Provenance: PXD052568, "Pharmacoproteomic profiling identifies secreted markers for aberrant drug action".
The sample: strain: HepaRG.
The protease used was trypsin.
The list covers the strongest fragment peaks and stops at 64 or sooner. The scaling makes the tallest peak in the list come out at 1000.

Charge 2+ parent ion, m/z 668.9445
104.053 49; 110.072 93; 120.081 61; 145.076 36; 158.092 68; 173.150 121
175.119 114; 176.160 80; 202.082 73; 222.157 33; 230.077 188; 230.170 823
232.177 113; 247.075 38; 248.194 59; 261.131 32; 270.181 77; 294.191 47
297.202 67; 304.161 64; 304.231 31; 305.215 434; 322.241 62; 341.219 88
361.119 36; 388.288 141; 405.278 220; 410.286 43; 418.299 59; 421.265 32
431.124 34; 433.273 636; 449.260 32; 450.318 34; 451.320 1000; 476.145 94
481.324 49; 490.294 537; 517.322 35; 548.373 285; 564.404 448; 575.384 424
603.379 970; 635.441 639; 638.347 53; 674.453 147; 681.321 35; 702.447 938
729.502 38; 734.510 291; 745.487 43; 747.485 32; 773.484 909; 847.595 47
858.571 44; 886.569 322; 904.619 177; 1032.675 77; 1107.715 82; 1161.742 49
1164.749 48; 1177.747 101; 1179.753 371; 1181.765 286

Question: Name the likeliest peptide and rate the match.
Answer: [+304.2071]-QGLVAIK[+304.2071]
Probability correct: 99%
Other possibilities: none close

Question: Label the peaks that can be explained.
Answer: 451.320: y1 +K[+304.2071], 564.404: y2 +I, 635.441: y3 +A, 734.510: y4 +V, 847.595: y5 +L, 904.619: y6 +G, 433.273: b1 +[+304.2071]-Q, 490.294: b2 +G, 603.379: b3 +L, 702.447: b4 +V, 773.484: b5 +A, 886.569: b6 +I, 405.278: a1, 575.384: a3, 674.453: a4, 745.487: a5, 858.571: a6, 270.181: int. GLV, 341.219: int. GLVA, 305.215: whole tag

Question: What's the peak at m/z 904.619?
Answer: Peak at m/z 904.619, assigned y6: the last 6 residues (GLVAIK), charge 1+.

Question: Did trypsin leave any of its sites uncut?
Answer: No missed sites.

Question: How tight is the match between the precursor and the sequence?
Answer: A theoretical m/z of 668.9440 puts the error at +0.7 ppm.

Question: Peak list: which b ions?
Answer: b1, b2, b3, b4, b5 and b6.